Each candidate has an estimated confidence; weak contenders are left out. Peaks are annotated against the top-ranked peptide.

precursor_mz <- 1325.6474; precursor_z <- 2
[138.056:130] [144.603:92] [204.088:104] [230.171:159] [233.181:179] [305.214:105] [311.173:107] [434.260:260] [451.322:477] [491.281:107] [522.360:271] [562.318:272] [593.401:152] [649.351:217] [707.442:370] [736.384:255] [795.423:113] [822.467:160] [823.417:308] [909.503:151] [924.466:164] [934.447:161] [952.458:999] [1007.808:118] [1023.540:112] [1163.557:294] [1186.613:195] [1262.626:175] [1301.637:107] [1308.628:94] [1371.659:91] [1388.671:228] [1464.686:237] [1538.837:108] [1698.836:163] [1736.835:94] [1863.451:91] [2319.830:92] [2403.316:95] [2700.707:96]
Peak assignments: y1 +K(+304.21) at 451.322, y2 +A at 522.360, y3 +A at 593.401, y4 +N at 707.442, y5 +D at 822.467, y6 +S at 909.503, y7 +N at 1023.540, y8 +Y at 1186.613, y9 +D at 1301.637, y10 +S at 1388.671, y13 +PNV at 1698.836, b1 +(+304.21)-E at 434.260, b2 +G at 491.281, b3 +A at 562.318, b4 +S at 649.351, b5 +S at 736.384, b6 +S at 823.417, b7 +E at 952.458, b9 +PN at 1163.557, b10 +V at 1262.626, b12 +SD at 1464.686, b7-H2O at 934.447, a6 at 795.423, a7 at 924.466, internal PNV at 311.173, cleaved tag at 305.214
Likeliest peptide: (+304.21)-EGASSSEPNVSDYNSDNAAK(+304.21) 0.99
Modified residues: a TMTpro tag on the N-terminus and a TMTpro tag on K20
Chemical formula: C97[13C]14H174N26[15N]4O44
Calculated mass: 2649.2651 Da
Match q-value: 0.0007
Organism: Mus musculus
Neutral mass: 2649.280 Da
Order not shown by the fragments: P8-N9

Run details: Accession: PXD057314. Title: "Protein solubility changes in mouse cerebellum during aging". The sample under study is from Mus musculus. Recorded for this sample: run type: fraction series; material: cerebellum; fraction: 30. Enzyme used for proteolysis: trypsin. Acquisition details: instrument Orbitrap Exploris 480, fragmentation HCD.